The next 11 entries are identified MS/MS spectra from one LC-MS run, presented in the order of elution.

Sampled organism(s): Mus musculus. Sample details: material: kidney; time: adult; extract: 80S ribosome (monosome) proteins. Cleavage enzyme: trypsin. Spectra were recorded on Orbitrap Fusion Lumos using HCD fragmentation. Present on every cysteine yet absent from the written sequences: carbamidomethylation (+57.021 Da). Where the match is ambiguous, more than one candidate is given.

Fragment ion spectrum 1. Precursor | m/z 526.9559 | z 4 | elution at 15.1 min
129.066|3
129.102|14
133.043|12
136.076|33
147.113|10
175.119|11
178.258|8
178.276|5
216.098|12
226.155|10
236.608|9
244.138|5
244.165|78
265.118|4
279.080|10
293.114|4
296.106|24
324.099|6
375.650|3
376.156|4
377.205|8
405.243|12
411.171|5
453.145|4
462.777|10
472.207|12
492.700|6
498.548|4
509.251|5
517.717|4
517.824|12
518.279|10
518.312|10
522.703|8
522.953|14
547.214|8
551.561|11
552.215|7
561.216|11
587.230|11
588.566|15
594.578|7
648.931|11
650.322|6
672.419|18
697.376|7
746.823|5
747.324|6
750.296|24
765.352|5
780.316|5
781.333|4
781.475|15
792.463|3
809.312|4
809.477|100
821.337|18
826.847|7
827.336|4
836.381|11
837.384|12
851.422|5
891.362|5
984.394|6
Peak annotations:
  133.043 a_1
  136.076 Y immonium
  175.119 y_1
  236.608 y_3^2
  296.106 a_2
  324.099 b_2
  375.650 y_5^2
  411.171 y_6^2
  453.145 b_3
  472.207 y_3
  492.700 y_7^2
  522.703 prec-NH3^4
  522.953 prec-NH3^4 iso1
  551.561 y_13^3
  552.215 b_9-H2O^2
  561.216 b_9^2
  587.230 y_4
  594.578 y_14^3
  648.931 y_15^3
  746.823 y_12^2
  747.324 y_12^2 iso1
  750.296 y_5
  821.337 y_6
  826.847 y_13^2
  891.362 y_14^2
  984.394 y_7
Best candidate: CYECGEKGHYAYDCHR [99%]
Chemical formula: C87H121N27O29S3
Mass error: -1.9 ppm
Measured neutral mass: 2103.794 Da

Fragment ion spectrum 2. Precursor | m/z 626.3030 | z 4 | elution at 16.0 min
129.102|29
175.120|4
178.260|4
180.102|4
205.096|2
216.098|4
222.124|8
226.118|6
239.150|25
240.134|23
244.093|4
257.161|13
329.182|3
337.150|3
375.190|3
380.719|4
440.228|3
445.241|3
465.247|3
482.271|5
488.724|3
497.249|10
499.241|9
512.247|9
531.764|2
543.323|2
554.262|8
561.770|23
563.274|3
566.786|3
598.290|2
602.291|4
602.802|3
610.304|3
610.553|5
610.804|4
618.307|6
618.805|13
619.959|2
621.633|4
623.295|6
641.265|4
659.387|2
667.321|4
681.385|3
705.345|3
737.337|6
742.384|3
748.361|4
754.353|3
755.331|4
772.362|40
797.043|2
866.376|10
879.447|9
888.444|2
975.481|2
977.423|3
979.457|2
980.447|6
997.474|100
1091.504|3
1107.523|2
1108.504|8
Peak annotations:
  175.120 y_1
  257.161 y_4-H2O^2
  380.719 y_7^2
  445.241 y_8^2
  566.786 y_11^2
  610.304 prec-CH4SO^4
  610.553 prec-CH4SO^4 iso1
  610.804 prec-CH4SO^4 iso2
  621.633 y_20^3
  659.387 y_6
  667.321 y_21^3
  797.043 y_24^3
  1091.504 b_23-NH3^2
Best candidate: LM(ox)ELHGEGGSSGKAAGDETGAKVER [90%]
Chemical formula: C101H168N32O40S
Mass error: +0.5 ppm
Measured neutral mass: 2501.183 Da

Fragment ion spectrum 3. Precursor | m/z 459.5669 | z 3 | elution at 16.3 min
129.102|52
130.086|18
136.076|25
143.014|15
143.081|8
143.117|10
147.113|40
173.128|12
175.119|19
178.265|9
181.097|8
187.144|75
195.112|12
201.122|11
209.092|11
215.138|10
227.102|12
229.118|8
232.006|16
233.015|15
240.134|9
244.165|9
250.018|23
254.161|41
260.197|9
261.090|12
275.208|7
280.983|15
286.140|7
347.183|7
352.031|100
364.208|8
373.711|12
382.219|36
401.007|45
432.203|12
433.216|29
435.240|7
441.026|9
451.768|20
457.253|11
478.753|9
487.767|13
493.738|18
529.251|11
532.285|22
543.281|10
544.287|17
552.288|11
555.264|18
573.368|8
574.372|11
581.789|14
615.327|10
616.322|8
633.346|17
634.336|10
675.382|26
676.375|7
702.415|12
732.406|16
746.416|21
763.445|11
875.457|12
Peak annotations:
  143.081 b_2
  175.119 y_1
  373.711 y_7^2
  487.767 y_9^2
  543.281 y_10-H2O^2
  552.288 y_10^2
  675.382 y_6
  746.416 y_7
  875.457 y_8
Best candidate: AAMEVEAPSKSTR [90%]
Chemical formula: C56H97N17O21S
Mass error: +1.7 ppm
Measured neutral mass: 1375.679 Da

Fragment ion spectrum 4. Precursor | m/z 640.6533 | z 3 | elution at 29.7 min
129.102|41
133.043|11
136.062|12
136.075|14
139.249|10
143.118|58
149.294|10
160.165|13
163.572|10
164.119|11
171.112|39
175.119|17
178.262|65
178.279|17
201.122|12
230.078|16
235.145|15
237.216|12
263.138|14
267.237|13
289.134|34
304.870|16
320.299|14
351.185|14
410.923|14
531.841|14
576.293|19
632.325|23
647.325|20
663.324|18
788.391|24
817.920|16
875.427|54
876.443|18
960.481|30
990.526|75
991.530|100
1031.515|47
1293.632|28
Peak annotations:
  129.102 y_1-H2O
  136.075 Y immonium
  143.118 a_2
  171.112 b_2
  351.185 y_6^2
  647.325 y_12^2
  788.391 y_7
  817.920 y_15^2
  875.427 y_16^2
  960.481 b_9
  1031.515 y_10
  1293.632 y_12
Best candidate: AVDNQVYVATASPARDDK [90%]
Chemical formula: C81H130N24O30
Mass error: -0.2 ppm
Measured neutral mass: 1918.938 Da

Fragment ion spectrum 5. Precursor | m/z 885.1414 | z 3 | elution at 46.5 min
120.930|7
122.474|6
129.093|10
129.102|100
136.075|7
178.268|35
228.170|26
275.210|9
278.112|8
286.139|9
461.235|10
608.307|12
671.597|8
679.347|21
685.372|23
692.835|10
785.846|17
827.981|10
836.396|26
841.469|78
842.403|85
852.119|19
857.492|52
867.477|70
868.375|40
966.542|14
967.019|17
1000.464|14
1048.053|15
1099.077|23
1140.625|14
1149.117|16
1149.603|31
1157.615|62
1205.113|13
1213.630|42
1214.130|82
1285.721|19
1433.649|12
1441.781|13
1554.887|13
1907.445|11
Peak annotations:
  129.102 y_1-H2O
  136.075 Y immonium
  228.170 b_2
  275.210 y_2
  852.119 y_22^3
  966.542 y_17^2
  1000.464 b_8
  1048.053 y_18^2
  1149.117 y_20^2
  1157.615 y_10
  1205.113 y_21-NH3^2
  1213.630 y_21^2
  1214.130 y_21^2 iso1
  1285.721 y_11
  1441.781 y_13
  1554.887 y_14
Best candidate: VKETTYYDVLGVKPNATQEELKK [90%]
Chemical formula: C119H193N29O39
Mass error: +0.5 ppm
Measured neutral mass: 2652.402 Da

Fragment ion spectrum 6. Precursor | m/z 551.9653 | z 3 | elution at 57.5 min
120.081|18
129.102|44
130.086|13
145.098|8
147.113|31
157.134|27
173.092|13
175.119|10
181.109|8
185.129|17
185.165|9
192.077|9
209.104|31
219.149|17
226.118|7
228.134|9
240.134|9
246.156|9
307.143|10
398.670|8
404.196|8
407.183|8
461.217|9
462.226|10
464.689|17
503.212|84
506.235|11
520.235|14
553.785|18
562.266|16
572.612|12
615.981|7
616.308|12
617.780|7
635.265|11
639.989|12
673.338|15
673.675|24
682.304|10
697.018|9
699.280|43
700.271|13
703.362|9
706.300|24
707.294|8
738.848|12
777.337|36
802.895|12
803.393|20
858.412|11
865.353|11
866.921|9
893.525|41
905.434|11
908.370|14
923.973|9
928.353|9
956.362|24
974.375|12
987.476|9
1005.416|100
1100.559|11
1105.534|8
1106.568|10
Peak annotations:
  120.081 F immonium
  129.102 y_1-H2O
  130.086 y_1-NH3
  147.113 y_1
  228.134 b_2
  987.476 y_8
  1100.559 y_9
Best candidate: LNNLVLFDKATYDK [90%]
Chemical formula: C76H120N18O23
Mass error: -2.0 ppm
Measured neutral mass: 1652.874 Da
Apparently also in the isolation window: LATALQKLEEAEKAADESER, 4+, precursor 551.29. Ions: y_1 175.119, b_2 185.129, y_4 520.235, y_5 635.265, y_6 706.300, y_7 777.337, y_8 905.434

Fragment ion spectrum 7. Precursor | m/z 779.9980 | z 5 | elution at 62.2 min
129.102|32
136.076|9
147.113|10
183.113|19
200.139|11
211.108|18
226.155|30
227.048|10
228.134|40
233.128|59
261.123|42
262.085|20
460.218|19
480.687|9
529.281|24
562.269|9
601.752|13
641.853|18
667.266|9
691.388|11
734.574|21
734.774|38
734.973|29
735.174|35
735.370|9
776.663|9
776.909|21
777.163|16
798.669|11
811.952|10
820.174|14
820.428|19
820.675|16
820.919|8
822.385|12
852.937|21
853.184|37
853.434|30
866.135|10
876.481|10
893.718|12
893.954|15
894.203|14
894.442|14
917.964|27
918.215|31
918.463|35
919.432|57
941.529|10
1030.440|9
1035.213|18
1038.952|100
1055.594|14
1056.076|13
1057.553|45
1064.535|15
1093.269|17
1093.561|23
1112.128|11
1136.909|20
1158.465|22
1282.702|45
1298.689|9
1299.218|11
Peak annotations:
  129.102 y_1-H2O
  136.076 Y immonium
  147.113 y_1
  200.139 a_2
  211.108 b_2-NH3
  228.134 b_2
  529.281 y_9^2
  641.853 y_11^2
  691.388 y_12^2
  734.574 y_31^5
  734.774 y_31^5 iso1
  734.973 y_31^5 iso2
  735.174 y_31^5 iso3
  811.952 y_14^2
  866.135 y_22^3
  876.481 y_15^2
  1035.213 y_26^3
  1057.553 y_9
  1136.909 y_29^3
  1282.702 y_11
  1298.689 y_22^2
Best candidate: INPYMSSPCHIEMILTEKEQIVPKPEEEVAQKK [90%]
Chemical formula: C171H279N43O54S3
Mass error: -0.9 ppm
Measured neutral mass: 3894.954 Da

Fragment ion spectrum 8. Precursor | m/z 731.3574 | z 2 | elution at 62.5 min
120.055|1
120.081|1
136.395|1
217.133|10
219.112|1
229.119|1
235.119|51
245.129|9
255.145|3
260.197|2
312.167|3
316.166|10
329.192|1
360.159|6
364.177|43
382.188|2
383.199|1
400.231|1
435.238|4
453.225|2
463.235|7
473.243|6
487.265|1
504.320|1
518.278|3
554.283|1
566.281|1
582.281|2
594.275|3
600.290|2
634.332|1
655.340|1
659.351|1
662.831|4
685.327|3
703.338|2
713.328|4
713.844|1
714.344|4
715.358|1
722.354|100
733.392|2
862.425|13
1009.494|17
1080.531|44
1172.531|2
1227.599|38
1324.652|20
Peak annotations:
  120.081 F immonium
  217.133 internal-PF-CO
  219.112 internal-FA
  235.119 b_2
  245.129 internal-PF
  255.145 y_2-NH3
  312.167 y_3-NH3
  316.166 internal-PFA
  329.192 y_3
  364.177 b_3-H2O
  382.188 b_3
  400.231 y_4
  453.225 b_4
  463.235 internal-PFAF
  487.265 y_5
  582.281 b_5-H2O
  594.275 internal-PFAFM
  600.290 b_5
  634.332 y_6
  662.831 y_12^2
  713.328 b_6-H2O
  722.354 prec-H2O^2
  862.425 y_8
  1009.494 y_9
  1080.531 y_10
  1172.531 b_11-H2O
  1227.599 y_11
  1324.652 y_12
Best candidate: HPFAFMPFSAGPR [99%]
Chemical formula: C70H96N18O15S
Mass error: -1.4 ppm
Measured neutral mass: 1460.700 Da

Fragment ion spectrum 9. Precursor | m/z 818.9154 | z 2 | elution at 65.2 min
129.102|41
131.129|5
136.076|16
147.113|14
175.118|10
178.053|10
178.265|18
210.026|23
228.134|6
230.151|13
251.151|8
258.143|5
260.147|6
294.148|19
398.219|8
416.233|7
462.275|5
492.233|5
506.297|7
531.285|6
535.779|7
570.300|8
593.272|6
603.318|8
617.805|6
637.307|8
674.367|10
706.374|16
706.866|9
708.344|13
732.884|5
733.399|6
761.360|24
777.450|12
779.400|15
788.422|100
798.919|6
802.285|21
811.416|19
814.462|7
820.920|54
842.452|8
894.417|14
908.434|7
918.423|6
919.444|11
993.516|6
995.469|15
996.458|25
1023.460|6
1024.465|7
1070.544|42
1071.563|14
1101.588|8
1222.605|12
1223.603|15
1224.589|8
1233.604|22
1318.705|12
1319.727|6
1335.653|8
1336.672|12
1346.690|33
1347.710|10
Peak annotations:
  129.102 y_1-H2O
  147.113 y_1
  258.143 y_2-NH3
  492.233 y_4
  593.272 y_5
  761.360 y_7
  908.434 y_8
  995.469 y_9
  1222.605 y_11
  1223.603 y_11 iso1
  1335.653 y_12
Best candidate: (ac)-MKLNISFPATGCQK [90%]
Chemical formula: C71H117N19O21S2
Mass error: +3.0 ppm
Measured neutral mass: 1635.816 Da

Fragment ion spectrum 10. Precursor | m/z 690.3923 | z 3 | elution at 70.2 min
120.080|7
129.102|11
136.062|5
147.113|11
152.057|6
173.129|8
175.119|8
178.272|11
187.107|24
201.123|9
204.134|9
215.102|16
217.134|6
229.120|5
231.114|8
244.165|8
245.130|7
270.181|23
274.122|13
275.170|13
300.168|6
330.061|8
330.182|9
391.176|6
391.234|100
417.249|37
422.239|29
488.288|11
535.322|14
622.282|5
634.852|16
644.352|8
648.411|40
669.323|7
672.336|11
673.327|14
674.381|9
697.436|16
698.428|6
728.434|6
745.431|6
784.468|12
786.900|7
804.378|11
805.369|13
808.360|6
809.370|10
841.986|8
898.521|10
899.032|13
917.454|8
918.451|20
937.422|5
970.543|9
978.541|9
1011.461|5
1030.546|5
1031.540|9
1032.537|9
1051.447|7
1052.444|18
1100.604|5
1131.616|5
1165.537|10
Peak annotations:
  175.119 y_1
  274.122 b_2
  697.436 y_6
  784.468 y_7
  841.986 y_14^2
  898.521 y_15^2
  970.543 y_8
  978.541 y_16^2
Best candidate: ICLDILKDKWSPALQIR [90%]
Chemical formula: C94H157N25O25S
Mass error: +2.3 ppm
Measured neutral mass: 2068.155 Da

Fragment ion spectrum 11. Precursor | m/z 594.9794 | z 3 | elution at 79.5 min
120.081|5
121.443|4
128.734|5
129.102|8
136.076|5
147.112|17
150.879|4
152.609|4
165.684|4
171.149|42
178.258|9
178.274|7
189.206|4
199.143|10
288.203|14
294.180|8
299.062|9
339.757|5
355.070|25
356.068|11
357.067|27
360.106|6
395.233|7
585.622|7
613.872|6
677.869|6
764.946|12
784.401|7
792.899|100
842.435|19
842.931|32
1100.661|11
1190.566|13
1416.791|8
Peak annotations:
  120.081 F immonium
  129.102 y_1-H2O
  147.112 y_1
  171.149 a_2
  199.143 b_2
  294.180 y_2
  395.233 y_3
  677.869 y_11^2
  792.899 y_13^2
  842.435 y_14^2
  842.931 y_14^2 iso1
Best candidate: VVDDELATRFLETFK [90%]
Chemical formula: C81H127N19O26
Mass error: -2.0 ppm
Measured neutral mass: 1781.916 Da